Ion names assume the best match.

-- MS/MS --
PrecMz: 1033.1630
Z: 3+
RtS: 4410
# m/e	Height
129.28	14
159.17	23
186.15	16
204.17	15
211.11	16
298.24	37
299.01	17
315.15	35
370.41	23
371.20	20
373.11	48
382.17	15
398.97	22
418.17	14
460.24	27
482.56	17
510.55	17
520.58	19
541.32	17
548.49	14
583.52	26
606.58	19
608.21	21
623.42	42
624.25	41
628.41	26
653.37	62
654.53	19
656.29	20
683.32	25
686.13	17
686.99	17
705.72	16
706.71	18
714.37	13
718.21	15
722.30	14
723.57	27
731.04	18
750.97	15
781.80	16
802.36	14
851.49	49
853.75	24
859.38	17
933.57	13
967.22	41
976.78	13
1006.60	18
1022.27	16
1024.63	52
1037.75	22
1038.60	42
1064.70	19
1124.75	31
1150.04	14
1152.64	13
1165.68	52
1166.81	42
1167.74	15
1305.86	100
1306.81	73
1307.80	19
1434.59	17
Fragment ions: none
Plausible peptides: not identified
Precursor neutral mass: 3096.467 Da

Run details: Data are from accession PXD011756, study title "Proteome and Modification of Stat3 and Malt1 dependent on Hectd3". The sample originates from Homo sapiens. Conditions of this sample: strain: HEK293T; material: cells; treatment: no Hectd3 co-transfection; bait: Flag-Stat3 with HA-ubiquitin; extract: anti-Flag immunoprecipitation. Digestion protease: trypsin. Acquisition details: instrument LTQ FT, fragmentation HCD. Low-resolution MS/MS; allow 0.5 m/z on fragment masses.